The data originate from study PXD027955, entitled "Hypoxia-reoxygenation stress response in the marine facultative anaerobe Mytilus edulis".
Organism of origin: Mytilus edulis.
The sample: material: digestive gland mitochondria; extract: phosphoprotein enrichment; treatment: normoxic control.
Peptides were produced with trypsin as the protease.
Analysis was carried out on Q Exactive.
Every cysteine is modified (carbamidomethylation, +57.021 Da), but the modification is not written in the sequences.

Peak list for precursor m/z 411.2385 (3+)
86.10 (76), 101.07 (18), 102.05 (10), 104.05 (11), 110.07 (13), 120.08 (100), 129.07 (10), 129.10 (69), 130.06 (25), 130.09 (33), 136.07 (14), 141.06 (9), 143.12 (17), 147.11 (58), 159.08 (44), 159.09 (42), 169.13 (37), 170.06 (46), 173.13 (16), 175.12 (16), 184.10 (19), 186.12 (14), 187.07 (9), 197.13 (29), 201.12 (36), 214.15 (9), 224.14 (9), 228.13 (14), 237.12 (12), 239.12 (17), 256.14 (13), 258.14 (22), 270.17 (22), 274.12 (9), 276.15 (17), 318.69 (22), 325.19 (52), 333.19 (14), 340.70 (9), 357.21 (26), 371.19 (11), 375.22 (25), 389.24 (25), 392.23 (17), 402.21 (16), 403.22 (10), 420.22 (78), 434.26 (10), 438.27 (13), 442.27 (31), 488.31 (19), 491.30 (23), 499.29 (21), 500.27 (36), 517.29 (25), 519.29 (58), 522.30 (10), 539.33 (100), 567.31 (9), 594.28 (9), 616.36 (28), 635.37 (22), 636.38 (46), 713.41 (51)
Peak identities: 147.11 -> y1+ +K, 276.15 -> y2+ +E, 389.24 -> y3+ +L, 517.29 -> y4+ +Q, 616.36 -> y5+ +V, 713.41 -> y6+ +P, 357.21 -> y6++, 186.12 -> b2+ +KG, 420.22 -> b4+ +SF, 519.29 -> b5+ +V, 129.10 -> y1-H2O+, 130.09 -> y1-NH3+, 258.14 -> y2-H2O+, 499.29 -> y4-H2O+, 500.27 -> y4-NH3+, 402.21 -> b4-H2O+, 392.23 -> a4+, 491.30 -> a5+, 325.19 -> int PVQ, 371.19 -> int QLE, 438.27 -> int PVQL, 567.31 -> int PVQLE, 86.10 -> imm L/I, 101.07 -> imm Q, 102.05 -> imm E, 120.08 -> imm F
Best candidate: KGSFVPVQLEK [99%]
Modified residues: none; Chemical formula: C57H94N14O16; Mass error: -2.9 ppm; Matched intensity: 52%; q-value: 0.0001; From protein: LIM zinc-binding domain-containing protein (MEDL_68102, A0A8S3VFX6); Observed mass: 1230.694 Da